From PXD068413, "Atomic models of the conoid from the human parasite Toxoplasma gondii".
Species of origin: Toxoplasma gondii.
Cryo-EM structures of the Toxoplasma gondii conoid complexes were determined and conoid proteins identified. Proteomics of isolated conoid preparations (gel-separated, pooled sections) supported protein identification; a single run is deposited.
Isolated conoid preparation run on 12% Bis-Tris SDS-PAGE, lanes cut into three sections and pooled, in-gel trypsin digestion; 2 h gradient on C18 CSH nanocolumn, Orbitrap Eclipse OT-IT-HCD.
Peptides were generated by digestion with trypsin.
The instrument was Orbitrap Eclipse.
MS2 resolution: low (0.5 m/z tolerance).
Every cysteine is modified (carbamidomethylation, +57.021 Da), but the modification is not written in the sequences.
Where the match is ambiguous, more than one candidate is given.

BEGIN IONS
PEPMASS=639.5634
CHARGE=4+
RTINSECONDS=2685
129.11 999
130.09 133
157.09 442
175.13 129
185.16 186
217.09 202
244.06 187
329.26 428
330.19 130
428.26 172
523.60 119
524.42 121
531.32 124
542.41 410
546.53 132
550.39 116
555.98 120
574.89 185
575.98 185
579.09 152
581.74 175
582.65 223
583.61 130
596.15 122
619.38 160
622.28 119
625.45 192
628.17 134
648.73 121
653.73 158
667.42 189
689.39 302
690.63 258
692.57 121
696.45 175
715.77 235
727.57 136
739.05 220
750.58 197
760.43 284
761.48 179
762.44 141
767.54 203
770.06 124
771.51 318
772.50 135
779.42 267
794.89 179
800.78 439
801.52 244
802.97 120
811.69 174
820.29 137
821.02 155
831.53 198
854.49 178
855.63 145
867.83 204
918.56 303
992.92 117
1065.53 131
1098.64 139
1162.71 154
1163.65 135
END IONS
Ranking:
  GVSPASGHELSGKDAPFSAAM(ox)NVGPR: 0.99
Chemical formula: C108H171N33O37S | Matched intensity: 45% | Bonds covered: 15 of 25 | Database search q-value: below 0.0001 | From protein: Proteophosphoglycan PPG1 (PPG1, A0A125YQC7) | Position in protein: 1402-1427 | Protein's organism: Toxoplasma gondii | Neutral mass: 2554.224 Da
Marked peaks: 129.11 a2, 157.09 b2, 175.13 y1, 244.06 b3, 329.26 y3, 428.26 y4, 542.41 y5, 689.39 y6, 739.05 y14²⁺, 760.43 y7, 761.48 y7 M+1, 767.54 y15²⁺, 771.51 y23³⁺, 800.78 y24³⁺, 831.53 y8, 867.83 y17²⁺, 918.56 y9, 1065.53 y10, 1162.71 y11, 1163.65 y11 M+1